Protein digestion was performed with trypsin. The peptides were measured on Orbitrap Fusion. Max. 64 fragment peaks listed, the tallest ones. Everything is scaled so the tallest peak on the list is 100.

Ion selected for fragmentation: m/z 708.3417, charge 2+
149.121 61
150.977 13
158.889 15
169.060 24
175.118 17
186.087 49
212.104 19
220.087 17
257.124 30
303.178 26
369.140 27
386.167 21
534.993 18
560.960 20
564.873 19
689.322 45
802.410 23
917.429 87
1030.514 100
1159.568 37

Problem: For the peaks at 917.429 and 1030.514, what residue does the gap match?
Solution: The distance between the peaks is 113.085, which fits the residue mass of leucine or isoleucine (L/I), 113.084.

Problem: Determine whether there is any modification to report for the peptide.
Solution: Yes, namely formylation on S6.

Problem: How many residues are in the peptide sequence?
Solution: 12 residues in total.

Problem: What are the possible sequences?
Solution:
#1 ANAELS[Formyl]LEQEQR	probable

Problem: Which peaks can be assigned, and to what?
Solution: 169.060 -> b2-NH3 | 175.118 -> y1 | 186.087 -> b2 | 257.124 -> b3 | 303.178 -> y2 | 369.140 -> b4-NH3 | 386.167 -> b4 | 689.322 -> y5 | 802.410 -> y6 | 917.429 -> y7 | 1030.514 -> y8 | 1159.568 -> y9